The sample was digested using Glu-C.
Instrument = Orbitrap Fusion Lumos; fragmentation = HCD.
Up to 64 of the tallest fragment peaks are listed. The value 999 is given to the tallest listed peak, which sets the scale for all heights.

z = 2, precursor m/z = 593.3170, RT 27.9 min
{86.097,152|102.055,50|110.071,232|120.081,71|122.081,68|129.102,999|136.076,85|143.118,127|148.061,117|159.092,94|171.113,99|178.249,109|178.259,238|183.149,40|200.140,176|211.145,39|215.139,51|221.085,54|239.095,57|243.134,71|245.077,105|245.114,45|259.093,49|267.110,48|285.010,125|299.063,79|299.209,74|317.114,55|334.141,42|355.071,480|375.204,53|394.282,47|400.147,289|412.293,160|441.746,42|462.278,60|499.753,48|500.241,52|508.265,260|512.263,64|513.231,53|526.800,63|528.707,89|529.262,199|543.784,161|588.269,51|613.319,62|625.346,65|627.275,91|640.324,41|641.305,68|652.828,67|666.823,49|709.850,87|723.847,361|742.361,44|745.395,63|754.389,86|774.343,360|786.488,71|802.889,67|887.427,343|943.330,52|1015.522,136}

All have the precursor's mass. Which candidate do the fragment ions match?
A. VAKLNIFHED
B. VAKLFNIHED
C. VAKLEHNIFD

B. Matched fragment ions of the b and y series: 12 for A, 14 for B and 9 for C.

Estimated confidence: 99%
Annotation: 400.147: y3; 513.231: y4; 627.275: y5; 774.343: y6; 887.427: y7; 1015.522: y8; 508.265: y8++; 543.784: y9++; 171.113: b2; 299.209: b3; 412.293: b4; 786.488: b7; 462.278: b8++; 526.800: b9++; 245.077: y2-H2O; 499.753: y8-NH3++; 394.282: b4-H2O; 143.118: a2; 375.204: LFN internal; 512.263: FNIH internal; 86.097: immonium L/I; 102.055: immonium E; 110.071: immonium H; 120.081: immonium F